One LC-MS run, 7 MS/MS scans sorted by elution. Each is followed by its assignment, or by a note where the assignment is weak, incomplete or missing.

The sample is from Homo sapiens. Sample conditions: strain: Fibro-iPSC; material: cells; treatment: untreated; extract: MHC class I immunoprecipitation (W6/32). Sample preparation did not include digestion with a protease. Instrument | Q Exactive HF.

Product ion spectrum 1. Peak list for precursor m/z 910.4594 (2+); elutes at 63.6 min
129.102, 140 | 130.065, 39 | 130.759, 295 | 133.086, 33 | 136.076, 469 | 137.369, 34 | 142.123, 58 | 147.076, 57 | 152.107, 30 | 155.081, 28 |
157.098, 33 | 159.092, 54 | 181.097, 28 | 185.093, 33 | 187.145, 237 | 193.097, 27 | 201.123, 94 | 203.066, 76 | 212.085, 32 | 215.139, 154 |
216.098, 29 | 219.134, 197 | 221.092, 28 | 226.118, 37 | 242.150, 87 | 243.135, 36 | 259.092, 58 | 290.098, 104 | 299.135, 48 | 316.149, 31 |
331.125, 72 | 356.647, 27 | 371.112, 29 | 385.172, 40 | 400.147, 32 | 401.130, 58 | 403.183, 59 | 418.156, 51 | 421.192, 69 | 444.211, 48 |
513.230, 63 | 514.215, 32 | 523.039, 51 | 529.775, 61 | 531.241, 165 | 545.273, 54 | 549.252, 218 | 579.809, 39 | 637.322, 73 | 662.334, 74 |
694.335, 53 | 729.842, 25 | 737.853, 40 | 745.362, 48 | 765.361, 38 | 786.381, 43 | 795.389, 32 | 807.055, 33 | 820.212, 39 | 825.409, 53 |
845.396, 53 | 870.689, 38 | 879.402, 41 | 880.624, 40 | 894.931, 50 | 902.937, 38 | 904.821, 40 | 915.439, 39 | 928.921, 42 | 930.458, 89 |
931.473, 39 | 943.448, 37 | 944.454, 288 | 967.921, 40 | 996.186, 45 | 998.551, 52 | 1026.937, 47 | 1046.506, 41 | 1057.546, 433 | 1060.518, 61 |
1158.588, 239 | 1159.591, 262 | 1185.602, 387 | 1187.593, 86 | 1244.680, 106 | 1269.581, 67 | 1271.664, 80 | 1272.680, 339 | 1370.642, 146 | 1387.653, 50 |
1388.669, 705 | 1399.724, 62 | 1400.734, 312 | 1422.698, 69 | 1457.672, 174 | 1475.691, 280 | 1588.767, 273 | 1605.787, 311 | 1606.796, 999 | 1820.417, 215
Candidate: LTPSNFNREVIQSDSL
Match probability: 90%
Could also be: -
Explained intensity: 26% | Backbone bonds with an ion: 5 of 15 | Protein's organism: Homo sapiens
Fragment matches: a2 187.15; y2-18 201.12; b2 215.14; y2 219.13; int. SDS 290.10; int. PSN 299.14; y3-18 316.15; int. QSD 331.13; y4-18 403.18; int. QSDS 418.16; y4 421.19; int. IQSD 444.21; y5-18 531.24; y5 549.25; y6 662.33; b10 1158.59; b10 iso1 1159.59; b11 1271.66; b12 1399.72; y14-17 1588.77; y14 1605.79

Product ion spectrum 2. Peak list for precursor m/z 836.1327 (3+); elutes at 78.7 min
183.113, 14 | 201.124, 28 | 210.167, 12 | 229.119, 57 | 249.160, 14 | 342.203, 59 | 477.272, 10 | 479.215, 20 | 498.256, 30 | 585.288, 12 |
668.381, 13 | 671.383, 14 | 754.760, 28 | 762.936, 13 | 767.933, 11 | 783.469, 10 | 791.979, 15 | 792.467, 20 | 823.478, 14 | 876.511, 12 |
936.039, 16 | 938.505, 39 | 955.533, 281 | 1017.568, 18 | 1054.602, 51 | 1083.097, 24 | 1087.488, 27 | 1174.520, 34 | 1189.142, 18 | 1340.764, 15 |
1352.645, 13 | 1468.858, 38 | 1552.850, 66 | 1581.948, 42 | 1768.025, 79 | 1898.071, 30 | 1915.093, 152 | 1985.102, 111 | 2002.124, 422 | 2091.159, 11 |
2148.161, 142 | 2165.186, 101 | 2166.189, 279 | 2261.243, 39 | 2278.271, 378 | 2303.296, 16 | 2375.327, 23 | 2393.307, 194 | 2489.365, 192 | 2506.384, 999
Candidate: LDIYSFWLKSAKVPERKLQAN
Match probability: 99%
Could also be: -
Explained intensity: 78% | Backbone bonds with an ion: 12 of 20 | Protein's organism: Homo sapiens
Fragment matches: a2 201.12; b2 229.12; b3 342.20; int. DIYS 479.22; y8-17 938.51; y8 955.53; y9 1054.60; y18(2+) 1083.10; y12 1340.76; y13 1468.86; y14 1581.95; y15 1768.03; y16-17 1898.07; y16 1915.09; y17-17 1985.10; y17 2002.12; y18-17 2148.16; y18 2165.19; y19-17 2261.24; y19 2278.27; b19 2303.30; y20 2393.31; precursor 2506.38

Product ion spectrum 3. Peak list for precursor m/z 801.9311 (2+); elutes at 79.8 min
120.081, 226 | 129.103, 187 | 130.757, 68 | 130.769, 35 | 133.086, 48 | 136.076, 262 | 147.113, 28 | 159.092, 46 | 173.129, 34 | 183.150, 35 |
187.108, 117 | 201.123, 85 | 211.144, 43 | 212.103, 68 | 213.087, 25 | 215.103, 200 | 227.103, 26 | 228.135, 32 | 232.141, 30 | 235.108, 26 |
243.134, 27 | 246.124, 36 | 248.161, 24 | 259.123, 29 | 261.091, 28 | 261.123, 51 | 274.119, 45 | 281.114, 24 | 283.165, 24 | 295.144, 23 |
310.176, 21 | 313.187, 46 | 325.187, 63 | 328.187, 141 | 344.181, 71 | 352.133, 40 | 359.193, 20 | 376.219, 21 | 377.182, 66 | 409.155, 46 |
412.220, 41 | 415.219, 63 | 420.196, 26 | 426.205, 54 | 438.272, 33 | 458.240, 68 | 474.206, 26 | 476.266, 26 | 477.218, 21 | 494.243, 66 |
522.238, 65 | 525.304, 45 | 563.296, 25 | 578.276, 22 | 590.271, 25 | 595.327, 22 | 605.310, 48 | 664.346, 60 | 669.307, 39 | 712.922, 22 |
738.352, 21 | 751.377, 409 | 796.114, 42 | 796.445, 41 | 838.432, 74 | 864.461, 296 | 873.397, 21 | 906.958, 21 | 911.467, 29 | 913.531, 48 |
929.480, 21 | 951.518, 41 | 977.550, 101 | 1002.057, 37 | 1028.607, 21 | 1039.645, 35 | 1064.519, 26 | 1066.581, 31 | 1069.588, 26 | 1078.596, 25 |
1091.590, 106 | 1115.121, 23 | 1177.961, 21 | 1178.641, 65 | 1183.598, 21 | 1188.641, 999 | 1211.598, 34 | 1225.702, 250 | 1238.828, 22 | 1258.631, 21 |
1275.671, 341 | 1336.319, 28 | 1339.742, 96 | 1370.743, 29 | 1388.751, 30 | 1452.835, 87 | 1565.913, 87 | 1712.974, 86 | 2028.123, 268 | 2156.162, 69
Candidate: DVLSPNLISTSMLGR
Match probability: 99%
Could also be: -
Explained intensity: 47% | Backbone bonds with an ion: 12 of 14 | Protein's organism: Homo sapiens
Fragment matches: int. LS-28 173.13; a2 187.11; int. LS 201.12; int. PN 212.10; b2 215.10; int. NL 228.14; y2 232.14; b3-18 310.18; int. PNL 325.19; b3 328.19; int. LSPN 412.22; b4 415.22; int. PNLI 438.27; y4 476.27; int. PNLIS 525.30; y5 563.30; y6 664.35; y7 751.38; y8 864.46; y9 977.55; y10 1091.59; y11 1188.64; b12 1258.63; y12 1275.67; y13-18 1370.74; y13 1388.75

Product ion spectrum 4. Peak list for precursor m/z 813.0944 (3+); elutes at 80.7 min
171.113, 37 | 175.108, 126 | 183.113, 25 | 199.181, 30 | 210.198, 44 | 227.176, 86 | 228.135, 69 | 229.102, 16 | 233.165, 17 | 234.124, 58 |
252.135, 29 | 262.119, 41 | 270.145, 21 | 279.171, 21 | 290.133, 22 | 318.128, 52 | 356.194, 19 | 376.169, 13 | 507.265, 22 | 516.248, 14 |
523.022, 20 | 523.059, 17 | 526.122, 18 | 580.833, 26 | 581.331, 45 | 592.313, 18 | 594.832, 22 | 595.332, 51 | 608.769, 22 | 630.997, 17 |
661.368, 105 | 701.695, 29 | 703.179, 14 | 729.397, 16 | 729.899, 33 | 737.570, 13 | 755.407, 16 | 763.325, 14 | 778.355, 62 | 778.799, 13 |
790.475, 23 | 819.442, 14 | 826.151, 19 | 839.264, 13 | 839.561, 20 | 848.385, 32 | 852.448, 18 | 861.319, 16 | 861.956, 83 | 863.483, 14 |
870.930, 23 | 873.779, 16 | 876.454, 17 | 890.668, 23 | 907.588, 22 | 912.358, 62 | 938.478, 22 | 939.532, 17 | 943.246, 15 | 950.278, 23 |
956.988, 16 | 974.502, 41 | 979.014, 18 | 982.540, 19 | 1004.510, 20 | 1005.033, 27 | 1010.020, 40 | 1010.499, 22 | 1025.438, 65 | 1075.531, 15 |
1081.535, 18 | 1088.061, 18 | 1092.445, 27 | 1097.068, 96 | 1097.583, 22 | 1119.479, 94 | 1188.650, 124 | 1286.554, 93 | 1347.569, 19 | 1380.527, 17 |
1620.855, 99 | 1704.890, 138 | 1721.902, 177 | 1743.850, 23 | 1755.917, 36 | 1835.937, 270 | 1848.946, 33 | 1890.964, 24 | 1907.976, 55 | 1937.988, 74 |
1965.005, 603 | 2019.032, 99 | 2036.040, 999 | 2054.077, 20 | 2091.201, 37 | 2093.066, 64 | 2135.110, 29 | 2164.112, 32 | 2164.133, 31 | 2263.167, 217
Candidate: YRELVKNWVPTAYTWGAVGAVG
Match probability: 99%
Could also be: -
Explained intensity: 52% | Backbone bonds with an ion: 10 of 21 | Protein's organism: Homo sapiens
Fragment matches: int. AV 171.11; y2 175.11; y3-18 228.14; int. PTA-18 252.14; int. PTA 270.15; b9(2+) 594.83; b5 661.37; b12(2+) 729.40; b14-18(2+) 852.45; b17-17(2+) 1010.02; b19-17(2+) 1088.06; b9 1188.65; b13 1620.86; b14-17 1704.89; b14 1721.90; b15-17 1890.96; b15 1907.98; b16 1965.01; b17 2036.04; b18 2135.11; b20 2263.17

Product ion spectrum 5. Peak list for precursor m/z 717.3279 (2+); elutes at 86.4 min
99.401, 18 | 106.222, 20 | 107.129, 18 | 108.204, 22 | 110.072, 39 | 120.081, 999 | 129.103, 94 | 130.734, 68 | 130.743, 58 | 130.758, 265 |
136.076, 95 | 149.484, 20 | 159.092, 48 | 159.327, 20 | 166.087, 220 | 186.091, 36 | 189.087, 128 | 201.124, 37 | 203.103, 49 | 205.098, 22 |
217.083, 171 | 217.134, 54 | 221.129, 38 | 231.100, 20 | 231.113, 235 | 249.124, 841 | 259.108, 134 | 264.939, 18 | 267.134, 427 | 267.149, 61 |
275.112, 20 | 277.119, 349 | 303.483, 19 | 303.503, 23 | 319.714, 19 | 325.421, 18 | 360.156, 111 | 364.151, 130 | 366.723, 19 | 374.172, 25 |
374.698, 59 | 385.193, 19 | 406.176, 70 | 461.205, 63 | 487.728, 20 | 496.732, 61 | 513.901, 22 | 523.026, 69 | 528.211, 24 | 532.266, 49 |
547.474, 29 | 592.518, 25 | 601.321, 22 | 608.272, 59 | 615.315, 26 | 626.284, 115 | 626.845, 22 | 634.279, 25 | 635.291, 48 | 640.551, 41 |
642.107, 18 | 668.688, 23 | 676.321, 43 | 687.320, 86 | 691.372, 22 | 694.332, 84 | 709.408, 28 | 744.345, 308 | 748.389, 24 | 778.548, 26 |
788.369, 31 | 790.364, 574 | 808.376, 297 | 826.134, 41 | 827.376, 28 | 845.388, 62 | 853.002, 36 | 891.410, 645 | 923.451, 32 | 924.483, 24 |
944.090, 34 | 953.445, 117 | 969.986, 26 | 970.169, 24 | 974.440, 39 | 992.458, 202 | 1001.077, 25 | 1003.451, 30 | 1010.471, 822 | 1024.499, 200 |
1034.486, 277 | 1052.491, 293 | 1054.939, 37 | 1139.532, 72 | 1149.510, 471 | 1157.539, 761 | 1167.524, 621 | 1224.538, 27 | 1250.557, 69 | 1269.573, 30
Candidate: EFFGGRNPFDTF
Match probability: 99%
Could also be: -
Explained intensity: 71% | Backbone bonds with an ion: 8 of 11 | Protein's organism: Homo sapiens
Fragment matches: imm. F 120.08; y1 166.09; int. DT-28 189.09; int. FG 205.10; int. DT 217.08; a2 249.12; b2-18 259.11; y2 267.13; b2 277.12; int. PFD 360.16; y3-18 364.15; int. GGRN 385.19; b3-18 406.18; int. PFDT 461.21; y9-18(2+) 496.73; y5-18 608.27; y5 626.28; b6-18 676.32; b6 694.33; b7-18 790.36; b7 808.38; y8 953.45; y9-18 992.46; y9 1010.47; a9 1024.50; b9-18 1034.49; b9 1052.49; y10-18 1139.53; b10-18 1149.51; y10 1157.54; b10 1167.52; b11-18 1250.56

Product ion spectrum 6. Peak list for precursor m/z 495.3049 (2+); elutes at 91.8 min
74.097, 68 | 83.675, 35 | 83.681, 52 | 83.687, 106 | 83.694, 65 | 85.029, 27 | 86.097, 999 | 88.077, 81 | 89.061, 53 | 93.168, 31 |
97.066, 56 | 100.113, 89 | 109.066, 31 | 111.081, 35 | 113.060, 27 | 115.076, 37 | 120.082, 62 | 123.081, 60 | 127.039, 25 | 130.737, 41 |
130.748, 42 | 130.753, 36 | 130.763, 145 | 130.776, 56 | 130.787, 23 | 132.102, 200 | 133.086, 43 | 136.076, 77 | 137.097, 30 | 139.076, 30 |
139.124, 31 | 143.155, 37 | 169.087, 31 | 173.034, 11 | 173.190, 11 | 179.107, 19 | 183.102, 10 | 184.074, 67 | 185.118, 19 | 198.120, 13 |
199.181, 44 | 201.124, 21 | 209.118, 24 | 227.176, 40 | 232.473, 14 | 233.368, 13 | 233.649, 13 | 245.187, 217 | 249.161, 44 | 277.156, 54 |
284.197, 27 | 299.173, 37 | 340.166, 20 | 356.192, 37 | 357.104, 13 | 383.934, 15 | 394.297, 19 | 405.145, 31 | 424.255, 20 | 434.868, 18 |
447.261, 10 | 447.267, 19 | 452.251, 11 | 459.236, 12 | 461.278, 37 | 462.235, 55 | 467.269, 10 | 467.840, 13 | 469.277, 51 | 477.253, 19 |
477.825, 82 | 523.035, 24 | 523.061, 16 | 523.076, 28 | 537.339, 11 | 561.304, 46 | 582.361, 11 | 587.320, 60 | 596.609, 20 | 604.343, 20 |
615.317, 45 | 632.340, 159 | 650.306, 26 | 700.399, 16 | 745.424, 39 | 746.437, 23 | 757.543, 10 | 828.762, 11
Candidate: YLGQVAILL
Match probability: 99%
Could also be: -
Explained intensity: 46% | Backbone bonds with an ion: 6 of 8
Fragment matches: imm. L/I 86.10; y1 132.10; imm. Y 136.08; y2-18 227.18; y2 245.19; a2 249.16; b2 277.16; int. VAI 284.20; int. LGQ 299.17; int. GQVA 356.19; b4 462.24; b5 561.30; a6 604.34; b6-17 615.32; b6 632.34; b7 745.42

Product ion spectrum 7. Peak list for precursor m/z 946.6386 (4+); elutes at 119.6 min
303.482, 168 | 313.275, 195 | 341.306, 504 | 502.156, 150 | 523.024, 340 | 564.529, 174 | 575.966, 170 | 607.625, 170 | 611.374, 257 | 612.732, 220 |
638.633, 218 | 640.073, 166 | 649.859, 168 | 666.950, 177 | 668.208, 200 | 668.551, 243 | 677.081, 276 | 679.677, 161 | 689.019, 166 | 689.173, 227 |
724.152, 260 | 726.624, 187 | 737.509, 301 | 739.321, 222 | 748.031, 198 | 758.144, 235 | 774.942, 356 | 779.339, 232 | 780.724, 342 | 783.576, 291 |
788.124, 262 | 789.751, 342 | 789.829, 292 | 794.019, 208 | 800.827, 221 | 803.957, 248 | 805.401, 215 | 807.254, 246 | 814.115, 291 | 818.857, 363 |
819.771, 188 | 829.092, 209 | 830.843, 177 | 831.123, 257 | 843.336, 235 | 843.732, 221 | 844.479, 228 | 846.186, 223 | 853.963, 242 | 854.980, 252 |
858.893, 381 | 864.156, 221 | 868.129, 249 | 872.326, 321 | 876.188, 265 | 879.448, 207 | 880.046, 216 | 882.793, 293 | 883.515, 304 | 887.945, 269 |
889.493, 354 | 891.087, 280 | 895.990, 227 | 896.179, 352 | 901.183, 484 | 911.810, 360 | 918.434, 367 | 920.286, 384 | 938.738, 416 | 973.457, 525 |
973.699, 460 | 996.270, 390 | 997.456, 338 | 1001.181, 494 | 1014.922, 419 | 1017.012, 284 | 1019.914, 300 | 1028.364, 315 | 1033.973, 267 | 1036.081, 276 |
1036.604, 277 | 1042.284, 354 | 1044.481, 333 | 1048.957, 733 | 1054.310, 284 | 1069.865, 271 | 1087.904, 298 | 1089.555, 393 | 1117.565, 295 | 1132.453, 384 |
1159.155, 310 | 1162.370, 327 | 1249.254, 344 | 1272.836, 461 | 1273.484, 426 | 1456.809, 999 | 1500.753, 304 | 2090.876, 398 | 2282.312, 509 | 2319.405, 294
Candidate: no peptide assigned